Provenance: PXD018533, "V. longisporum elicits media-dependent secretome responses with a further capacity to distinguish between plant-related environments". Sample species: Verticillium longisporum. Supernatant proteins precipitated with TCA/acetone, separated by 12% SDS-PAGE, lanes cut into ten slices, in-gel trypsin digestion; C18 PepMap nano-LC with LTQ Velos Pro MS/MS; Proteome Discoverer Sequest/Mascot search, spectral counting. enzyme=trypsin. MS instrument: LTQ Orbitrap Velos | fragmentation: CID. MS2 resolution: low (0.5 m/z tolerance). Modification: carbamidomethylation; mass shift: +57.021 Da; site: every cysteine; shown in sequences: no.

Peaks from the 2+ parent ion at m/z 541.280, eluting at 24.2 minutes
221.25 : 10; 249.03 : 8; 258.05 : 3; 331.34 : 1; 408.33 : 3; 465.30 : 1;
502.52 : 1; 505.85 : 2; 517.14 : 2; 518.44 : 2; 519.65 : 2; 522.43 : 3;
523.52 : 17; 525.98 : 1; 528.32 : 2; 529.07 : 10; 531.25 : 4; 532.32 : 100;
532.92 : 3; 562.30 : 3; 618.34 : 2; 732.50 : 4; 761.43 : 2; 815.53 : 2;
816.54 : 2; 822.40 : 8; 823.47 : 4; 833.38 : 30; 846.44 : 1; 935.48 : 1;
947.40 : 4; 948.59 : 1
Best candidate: TFTNTADLAK
Estimated confidence: toss-up, 50%
Could also be: TFTNTADIAK - toss-up, 50%
Mass alone cannot separate the I and L versions.
Observed mass: 1080.545 Da
Fragment ions (top candidate): a(2) 221.25; b(2) 249.03; y(8)-H2O 2+ 408.33; y(5) 517.14; parent-H2O 2+ 532.32; y(8)-H2O 815.53; y(8) 833.38; b(9) 935.48